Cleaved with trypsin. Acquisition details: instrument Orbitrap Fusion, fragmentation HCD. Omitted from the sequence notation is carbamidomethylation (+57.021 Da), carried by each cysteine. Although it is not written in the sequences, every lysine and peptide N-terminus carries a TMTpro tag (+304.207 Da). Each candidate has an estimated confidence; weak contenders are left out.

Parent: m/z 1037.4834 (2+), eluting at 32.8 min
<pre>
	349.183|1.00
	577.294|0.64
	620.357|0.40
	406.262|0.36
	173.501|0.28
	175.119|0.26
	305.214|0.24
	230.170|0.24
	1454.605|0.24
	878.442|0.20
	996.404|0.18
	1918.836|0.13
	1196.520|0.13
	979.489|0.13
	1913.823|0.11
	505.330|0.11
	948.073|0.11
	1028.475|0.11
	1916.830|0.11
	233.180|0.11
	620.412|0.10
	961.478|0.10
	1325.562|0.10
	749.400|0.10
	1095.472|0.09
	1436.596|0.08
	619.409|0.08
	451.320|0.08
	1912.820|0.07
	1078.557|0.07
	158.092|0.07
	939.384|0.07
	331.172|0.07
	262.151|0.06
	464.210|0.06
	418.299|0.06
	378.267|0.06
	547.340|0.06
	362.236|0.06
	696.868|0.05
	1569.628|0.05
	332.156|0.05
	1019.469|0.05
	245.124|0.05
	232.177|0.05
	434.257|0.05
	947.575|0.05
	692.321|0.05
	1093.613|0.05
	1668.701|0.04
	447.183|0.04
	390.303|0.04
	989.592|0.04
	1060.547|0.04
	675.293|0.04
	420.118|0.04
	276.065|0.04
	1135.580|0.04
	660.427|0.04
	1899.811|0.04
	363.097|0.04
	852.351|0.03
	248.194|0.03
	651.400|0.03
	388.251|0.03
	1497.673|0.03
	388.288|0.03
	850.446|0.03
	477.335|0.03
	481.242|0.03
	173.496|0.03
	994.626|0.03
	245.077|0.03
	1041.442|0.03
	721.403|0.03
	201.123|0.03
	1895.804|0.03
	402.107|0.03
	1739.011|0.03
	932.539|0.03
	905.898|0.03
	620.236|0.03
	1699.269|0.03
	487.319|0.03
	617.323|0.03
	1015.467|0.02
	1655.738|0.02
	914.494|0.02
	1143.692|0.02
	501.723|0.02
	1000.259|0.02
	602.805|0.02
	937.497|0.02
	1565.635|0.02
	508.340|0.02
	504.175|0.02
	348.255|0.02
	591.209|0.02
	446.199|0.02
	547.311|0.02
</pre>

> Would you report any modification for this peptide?
No, none to report.

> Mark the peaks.
mz,ion
158.092,y1-NH3
175.119,y1
201.123,int(TV)
245.077,int(DE)
245.124,y2-NH3
262.151,y2
276.065,int(CD)
305.214,intact tag
331.172,y3-H2O
332.156,y3-NH3
349.183,y3
363.097,int(SCD)
378.267,a1
406.262,b1
420.118,int(GSCD)
446.199,y4-H2O
447.183,y4-NH3
464.210,y4
477.335,a2
487.319,b2-H2O
504.175,int(CDLD)
505.330,b2
577.294,y5
620.357,b3
675.293,y6-NH3
692.321,y6
721.403,a4
749.400,b4
850.446,a5
852.351,y7
878.442,b5
939.384,y8
961.478,b6-H2O
979.489,b6
996.404,y9
1028.475,precursor-H2O++
1060.547,b7-H2O
1078.557,b7
1095.472,y10
1135.580,b8
1196.520,y11
1325.562,y12
1436.596,y13-H2O
1454.605,y13
1497.673,b11
1569.628,y14
1668.701,y15

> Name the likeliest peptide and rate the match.
  TVDEETVGSCDLDSSR [confident]

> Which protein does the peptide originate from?
DnaJ homolog subfamily C member 16 (Dnajc16, Q5FVM7), residues 713 to 728.

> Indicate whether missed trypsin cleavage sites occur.
None were missed.

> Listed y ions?
y1, y2, y3, y4, y5, y6, y7, y8, y9, y10, y11, y12, y13, y14 and y15.